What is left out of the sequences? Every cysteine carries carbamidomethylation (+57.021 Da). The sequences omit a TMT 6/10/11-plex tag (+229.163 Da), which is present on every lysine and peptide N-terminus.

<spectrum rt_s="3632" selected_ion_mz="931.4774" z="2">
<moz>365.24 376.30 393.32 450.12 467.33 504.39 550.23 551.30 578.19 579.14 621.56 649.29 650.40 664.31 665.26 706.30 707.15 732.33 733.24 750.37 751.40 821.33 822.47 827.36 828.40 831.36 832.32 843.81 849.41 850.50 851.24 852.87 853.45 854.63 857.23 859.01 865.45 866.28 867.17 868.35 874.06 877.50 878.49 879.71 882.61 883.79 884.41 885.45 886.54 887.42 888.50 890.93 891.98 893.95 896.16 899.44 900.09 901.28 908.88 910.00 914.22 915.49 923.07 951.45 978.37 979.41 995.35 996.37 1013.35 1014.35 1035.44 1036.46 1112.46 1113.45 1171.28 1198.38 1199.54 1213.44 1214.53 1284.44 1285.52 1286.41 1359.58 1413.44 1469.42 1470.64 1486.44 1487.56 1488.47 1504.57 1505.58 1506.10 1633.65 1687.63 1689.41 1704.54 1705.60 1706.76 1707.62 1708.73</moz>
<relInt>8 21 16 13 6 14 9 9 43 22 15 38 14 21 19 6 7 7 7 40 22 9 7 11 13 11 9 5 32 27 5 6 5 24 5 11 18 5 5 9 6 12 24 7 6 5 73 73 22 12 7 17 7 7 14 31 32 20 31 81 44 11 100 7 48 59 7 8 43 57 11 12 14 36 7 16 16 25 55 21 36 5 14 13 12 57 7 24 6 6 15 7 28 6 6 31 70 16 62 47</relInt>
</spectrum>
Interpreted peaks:
376.30  y1
504.39  y2
664.31  y3
827.36  y4
884.41  y5
1013.35  y6
1112.46  y7
1213.44  y8
393.32  b1
450.12  b2
578.19  b3
649.29  b4
750.37  b5
849.41  b6
978.37  b7
1035.44  b8
995.35  y6-H2O
996.37  y6-NH3
732.33  b5-H2O
733.24  b5-NH3
831.36  b6-H2O
365.24  a1
550.23  a3
579.14  b3 isotope
650.40  b4 isotope
751.40  b5 isotope
First choice: YGQATVEGYCQK (prob. 99%)
PTMs: only the fixed ones | Intensity explained: 27% | Cleavages seen: 11 of 11 | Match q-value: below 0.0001 | Source protein: Phosphoacetylglucosamine mutase (Pgm3, Q9CYR6) | Order not fixed by the main ion series: none

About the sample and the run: The sample analysed here came from Mus musculus. The sample: strain: C57BL/6J background; material: hippocampus; time: postnatal day 20; extract: total proteome (phospho-enrichment flow-through), high-pH reversed-phase fraction; tmt mix: 5 control and 5 Ndr1/2 double knockout hippocampi; fraction: high-pH fraction 4. Protease for the digest: trypsin. Which instrument and fragmentation? Orbitrap Eclipse and CID. Low-resolution MS/MS; allow 0.5 m/z on fragment masses.